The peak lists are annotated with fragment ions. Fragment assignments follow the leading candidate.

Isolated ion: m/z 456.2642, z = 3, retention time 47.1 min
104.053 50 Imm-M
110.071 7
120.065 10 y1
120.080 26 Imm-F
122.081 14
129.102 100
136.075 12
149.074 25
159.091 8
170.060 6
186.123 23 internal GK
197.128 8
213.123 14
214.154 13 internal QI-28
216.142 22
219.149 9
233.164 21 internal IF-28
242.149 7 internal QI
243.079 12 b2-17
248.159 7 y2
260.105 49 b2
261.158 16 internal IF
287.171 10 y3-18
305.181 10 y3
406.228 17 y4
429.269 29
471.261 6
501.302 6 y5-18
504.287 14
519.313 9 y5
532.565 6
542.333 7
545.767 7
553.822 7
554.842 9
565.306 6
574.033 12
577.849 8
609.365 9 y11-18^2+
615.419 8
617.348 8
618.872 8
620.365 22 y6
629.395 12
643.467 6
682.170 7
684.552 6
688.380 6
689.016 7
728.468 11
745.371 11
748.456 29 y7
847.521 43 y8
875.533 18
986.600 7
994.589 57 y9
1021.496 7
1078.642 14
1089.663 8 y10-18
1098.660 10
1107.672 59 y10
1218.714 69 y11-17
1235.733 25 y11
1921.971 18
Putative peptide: MQIFVKTLTGKT (prob. 99%)
Mods: none | Chemical formula: C62H107N15O17S | Calculated monoisotopic mass: 1365.7690 Da | Mass error: +1.3 ppm | Intensity explained: 55% | Backbone bonds with an ion: 11 of 11 | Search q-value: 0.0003 | Measured neutral mass: 1365.771 Da | Order taken from the database: none

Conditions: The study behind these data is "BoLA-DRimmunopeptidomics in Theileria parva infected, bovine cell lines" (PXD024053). This sample is of Bos taurus origin. Immunopeptidomics of Theileria parva-infected bovine lymphocyte cell lines with defined BoLA genotypes, to identify parasite peptides presented by BoLA-I and BoLA-DR as candidate T-cell antigens. These runs hold BoLA-DR (ILA-21) eluted peptides from individual cell lines, split into pooled odd and even HPLC fractions. The samples were not digested with a protease.